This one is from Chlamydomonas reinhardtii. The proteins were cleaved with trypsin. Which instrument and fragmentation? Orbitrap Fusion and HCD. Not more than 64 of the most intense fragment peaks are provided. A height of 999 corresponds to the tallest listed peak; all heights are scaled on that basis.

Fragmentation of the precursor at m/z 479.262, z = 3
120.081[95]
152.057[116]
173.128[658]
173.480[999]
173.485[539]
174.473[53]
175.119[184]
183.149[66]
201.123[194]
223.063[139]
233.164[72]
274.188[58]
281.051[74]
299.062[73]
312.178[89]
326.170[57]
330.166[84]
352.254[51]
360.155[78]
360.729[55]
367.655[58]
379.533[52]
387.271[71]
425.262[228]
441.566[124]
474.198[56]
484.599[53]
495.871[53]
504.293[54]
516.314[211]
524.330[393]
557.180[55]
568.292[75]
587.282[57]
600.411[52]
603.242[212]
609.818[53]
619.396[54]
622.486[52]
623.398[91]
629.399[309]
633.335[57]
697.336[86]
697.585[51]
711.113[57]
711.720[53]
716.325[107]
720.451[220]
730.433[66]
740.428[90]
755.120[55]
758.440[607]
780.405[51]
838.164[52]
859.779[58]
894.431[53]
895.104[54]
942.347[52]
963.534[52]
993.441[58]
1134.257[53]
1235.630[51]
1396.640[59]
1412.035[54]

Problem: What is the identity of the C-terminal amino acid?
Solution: R = arginine.

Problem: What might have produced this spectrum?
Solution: LPDFNEPVVLHR
Estimated confidence: very strong

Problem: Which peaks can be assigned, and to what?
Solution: {"524.330": "y4", "425.262": "y3", "720.451": "y6", "603.242": "internal-PDFNE", "175.119": "y1", "441.566": "y11^3+", "716.325": "b6", "120.081": "F immonium", "623.398": "y5", "312.178": "y2", "360.155": "internal-PDF", "183.149": "a2", "587.282": "b5", "326.170": "b3", "474.198": "internal-PDFN", "360.729": "y6^2+", "894.431": "b8-18", "963.534": "y8"}